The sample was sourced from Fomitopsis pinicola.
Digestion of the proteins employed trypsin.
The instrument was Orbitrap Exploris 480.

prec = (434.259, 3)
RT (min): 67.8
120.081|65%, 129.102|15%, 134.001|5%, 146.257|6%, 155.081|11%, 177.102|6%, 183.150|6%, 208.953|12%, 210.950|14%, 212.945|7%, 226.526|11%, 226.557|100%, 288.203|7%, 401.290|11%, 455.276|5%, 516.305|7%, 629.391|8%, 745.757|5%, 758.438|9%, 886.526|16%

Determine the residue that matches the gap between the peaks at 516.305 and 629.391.
Spacing 113.086 -> leucine or isoleucine (L/I), residue mass 113.084.

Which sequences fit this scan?
FGPIKELDILR
How sure: 99%
Competing matches: none

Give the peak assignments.
288.203	y2 +LR
401.290	y3 +I
516.305	y4 +D
629.391	y5 +L
758.438	y6 +E
886.526	y7 +K
177.102	a2
120.081	F immonium

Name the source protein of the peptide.
NTF2-domain-containing protein (DAEQUDRAFT_725909, A0A165QU63, Daedalea quercina), residues 389 to 399 (other genes whose proteins hold it: 1).

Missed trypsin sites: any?
The count is 1, after K5.